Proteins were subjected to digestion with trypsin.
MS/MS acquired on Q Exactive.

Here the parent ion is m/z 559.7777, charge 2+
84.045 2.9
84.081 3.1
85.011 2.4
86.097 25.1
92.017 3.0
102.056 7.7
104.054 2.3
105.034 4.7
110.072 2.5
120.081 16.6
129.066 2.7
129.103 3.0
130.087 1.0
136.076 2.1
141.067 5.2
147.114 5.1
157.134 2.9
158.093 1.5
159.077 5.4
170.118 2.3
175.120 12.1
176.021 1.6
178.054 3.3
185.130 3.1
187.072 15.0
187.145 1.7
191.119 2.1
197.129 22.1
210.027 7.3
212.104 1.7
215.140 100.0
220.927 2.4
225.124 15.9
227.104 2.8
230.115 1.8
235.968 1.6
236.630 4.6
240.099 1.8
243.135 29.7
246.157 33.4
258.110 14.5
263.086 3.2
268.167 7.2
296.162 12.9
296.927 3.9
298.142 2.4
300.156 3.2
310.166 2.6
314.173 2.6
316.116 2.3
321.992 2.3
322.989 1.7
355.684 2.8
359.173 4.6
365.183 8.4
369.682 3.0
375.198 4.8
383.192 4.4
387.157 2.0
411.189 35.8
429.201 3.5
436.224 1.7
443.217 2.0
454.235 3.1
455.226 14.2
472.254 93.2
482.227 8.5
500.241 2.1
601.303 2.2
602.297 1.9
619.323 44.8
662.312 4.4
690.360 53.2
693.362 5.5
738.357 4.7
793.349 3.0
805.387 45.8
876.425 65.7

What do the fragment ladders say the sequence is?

The neutral mass of the precursor (m/z 559.7777, 2+) is 1117.541 Da.

Stepping through the y ions from the C-terminus, beginning from water plus a proton (19.018):
y1 175.120: +156.102 = R
y2 246.157: +71.037 = A
y3 375.198: +129.041 = E
y4 472.254: +97.056 = P
y5 619.323: +147.069 = F
y6 690.360: +71.037 = A
y7 805.387: +115.027 = D
y8 876.425: +71.038 = A
Beyond the last y ion, up to the whole peptide (MH+): 242.12 = perhaps E + L/I, or K + N (order unknown)

b series from the N-terminal end, starting value H+ (1.007):
b2 243.135: +242.128 = perhaps E + L/I, or K + N (order unknown)
b3 314.173: +71.038 = A
b4 429.201: +115.028 = D
b5 500.241: +71.040 = A

These singly charged ions give only part of the sequence: [242.128]ADAFPEAR.

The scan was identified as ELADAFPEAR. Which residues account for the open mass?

The gap of 242.128 is EL, calculated 242.127.
Peptide mass: 1117.540 Da (calculated).

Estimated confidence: 0.99
Fragment annotation: Imm-E-H2O at 84.045, Imm-L/I at 86.097, a1 at 102.056, Imm-F at 120.081, int(LA-CO) at 157.134, y1-NH3 at 158.093, int(AD-CO) at 159.077, y1 at 175.120, int(LA) at 185.130, int(AD) at 187.072, a2 at 215.140, b2-H2O at 225.124, int(PE) at 227.104, b2 at 243.135, y2 at 246.157, int(ADA) at 258.110, b3-H2O at 296.162, int(PEA) at 298.142, int(LAD) at 300.156, y5^2+ at 310.166, b3 at 314.173, y3 at 375.198, b4-H2O at 411.189, b4 at 429.201, y4-NH3 at 455.226, y4 at 472.254, b5-H2O at 482.227, b5 at 500.241, y5-NH3 at 602.297, y5 at 619.323, y6 at 690.360, y7 at 805.387, y8 at 876.425